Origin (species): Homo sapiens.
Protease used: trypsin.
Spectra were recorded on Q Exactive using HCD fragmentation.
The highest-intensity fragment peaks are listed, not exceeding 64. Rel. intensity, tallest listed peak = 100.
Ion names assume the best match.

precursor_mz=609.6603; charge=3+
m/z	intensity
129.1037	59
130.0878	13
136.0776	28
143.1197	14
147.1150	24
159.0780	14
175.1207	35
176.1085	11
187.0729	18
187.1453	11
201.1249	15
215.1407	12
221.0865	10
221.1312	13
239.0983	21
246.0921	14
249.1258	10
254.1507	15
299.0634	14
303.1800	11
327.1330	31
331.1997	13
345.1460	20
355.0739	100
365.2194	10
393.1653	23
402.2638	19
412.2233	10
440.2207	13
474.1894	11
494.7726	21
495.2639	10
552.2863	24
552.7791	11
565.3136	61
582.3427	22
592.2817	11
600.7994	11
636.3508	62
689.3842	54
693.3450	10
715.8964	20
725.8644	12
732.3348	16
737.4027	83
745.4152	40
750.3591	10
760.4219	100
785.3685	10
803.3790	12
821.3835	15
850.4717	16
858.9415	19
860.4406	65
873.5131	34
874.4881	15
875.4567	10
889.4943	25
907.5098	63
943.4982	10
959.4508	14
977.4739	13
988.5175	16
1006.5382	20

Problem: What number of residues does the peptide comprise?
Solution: Peptide length = 18 residues.

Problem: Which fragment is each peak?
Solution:
  175.12 y1 +R
  303.18 y2 +Q
  565.31 y4 +YV
  636.35 y5 +A
  737.40 y6 +T
  850.47 y7 +L
  907.51 y8 +G
  249.13 b2 +FT
  592.28 b6
  750.36 b8 +AS
  821.38 b9 +A
  977.47 b11 +VG
  889.49 y8-H2O
  732.33 b8-H2O
  803.38 b9-H2O
  959.45 b11-H2O
  221.13 a2
  136.08 Y immonium

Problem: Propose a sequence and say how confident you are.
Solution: {"FTTGQGASAVGLTAYVQR": "near certain, 99%"}

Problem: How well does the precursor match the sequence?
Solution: The calculated m/z equals 609.6514; accordingly, the error equals +14.7 ppm.